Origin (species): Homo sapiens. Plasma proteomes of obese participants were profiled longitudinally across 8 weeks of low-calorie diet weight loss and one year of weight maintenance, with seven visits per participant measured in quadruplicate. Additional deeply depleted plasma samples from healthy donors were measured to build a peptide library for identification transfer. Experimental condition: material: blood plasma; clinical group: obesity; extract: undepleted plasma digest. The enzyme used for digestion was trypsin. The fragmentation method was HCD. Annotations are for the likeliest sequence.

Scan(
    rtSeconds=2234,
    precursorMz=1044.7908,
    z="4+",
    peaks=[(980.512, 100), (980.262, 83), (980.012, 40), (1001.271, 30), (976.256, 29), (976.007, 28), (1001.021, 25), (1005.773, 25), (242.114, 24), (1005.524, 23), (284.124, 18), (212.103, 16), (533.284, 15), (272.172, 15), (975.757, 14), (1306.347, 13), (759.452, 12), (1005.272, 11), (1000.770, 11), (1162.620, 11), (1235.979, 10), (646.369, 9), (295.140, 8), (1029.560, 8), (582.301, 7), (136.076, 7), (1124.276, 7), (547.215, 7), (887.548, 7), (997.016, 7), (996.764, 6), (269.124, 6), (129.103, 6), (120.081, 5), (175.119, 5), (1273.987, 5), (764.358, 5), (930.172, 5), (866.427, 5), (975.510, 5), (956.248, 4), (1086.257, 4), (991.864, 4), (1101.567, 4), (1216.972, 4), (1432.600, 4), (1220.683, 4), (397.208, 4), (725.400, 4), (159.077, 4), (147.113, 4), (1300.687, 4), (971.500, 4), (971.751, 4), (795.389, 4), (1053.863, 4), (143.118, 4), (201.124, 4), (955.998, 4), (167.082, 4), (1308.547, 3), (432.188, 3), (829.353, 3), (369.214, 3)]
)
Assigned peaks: y1 175.119, y4 533.284, y5 646.369, y6 759.452, y7 887.548, y10 1220.683, y23+++ 991.864, y24+++ 1029.560, y26+++ 1086.257, y27+++ 1124.276, y28+++ 1162.620, y29+++ 1216.972, y30+++ 1235.979, y31+++ 1273.987, y32+++ 1306.347, y32++++ 980.012, y33++++ 1005.272, b2 159.077, b3-H2O 242.114, internal PNG 269.124, internal PNGY 432.188, internal PNGYD 547.215, imm F 120.081, imm Y 136.076, y32++++ 13C 980.262, y32++++ 13C2 980.512, y33++++ 13C 1005.524, y33++++ 13C2 1005.773
Match: ASTPNGYDNGIIWATWKTRWYSMKKTTMKIIPFNR (prob. 90%)
Mods: none | Molecular formula: C192H291N51O50S2 | Calculated mass: 4175.1237 Da | Explained intensity: 60% | Protein: Fibrinogen gamma chain (FGG, P02679) | Position in protein: 383-417 | Taxon: Homo sapiens | Neutral mass: 4175.134 Da | Stretches of unproven order: A1-S2, G10-I11, W13-K25, T26-M28, P32-N34